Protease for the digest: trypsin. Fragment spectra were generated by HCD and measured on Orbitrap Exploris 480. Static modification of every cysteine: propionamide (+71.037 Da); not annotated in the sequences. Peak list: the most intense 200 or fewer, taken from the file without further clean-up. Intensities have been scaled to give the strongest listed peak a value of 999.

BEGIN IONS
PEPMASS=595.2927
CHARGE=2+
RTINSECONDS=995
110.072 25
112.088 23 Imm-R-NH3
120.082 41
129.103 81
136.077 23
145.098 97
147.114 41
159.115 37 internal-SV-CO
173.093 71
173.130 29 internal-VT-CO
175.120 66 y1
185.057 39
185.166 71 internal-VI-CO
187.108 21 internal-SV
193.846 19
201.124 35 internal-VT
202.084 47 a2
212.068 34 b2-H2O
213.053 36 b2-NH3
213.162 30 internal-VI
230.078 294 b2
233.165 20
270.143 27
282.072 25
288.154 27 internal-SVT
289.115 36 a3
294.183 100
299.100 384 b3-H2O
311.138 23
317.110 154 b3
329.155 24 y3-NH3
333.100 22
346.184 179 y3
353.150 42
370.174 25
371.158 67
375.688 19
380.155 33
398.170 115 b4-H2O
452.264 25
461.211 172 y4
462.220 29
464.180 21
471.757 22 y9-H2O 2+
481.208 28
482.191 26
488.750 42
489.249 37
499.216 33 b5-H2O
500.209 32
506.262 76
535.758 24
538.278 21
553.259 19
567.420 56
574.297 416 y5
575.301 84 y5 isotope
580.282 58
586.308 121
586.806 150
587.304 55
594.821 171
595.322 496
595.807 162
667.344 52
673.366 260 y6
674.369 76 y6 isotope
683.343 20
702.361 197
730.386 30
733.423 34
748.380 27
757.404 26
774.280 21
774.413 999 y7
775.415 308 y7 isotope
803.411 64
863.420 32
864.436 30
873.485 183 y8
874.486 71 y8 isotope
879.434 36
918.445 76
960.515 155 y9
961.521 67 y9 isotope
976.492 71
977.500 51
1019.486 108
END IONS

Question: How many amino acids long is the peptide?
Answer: Residue count: 11.

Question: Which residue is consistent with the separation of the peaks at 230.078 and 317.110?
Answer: The two peaks differ by 87.032; this matches serine (S), residue mass 87.032.

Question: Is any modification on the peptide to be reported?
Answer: No, there is none to report.

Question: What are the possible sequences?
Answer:
#1 DNSVTVIDNGR - 0.90
Likely also present: TATDTPMEVAR, 2+, precursor 596.29. Ions: b2 173.09, y6 702.36, y7 803.41, y8 918.45, y9 1019.49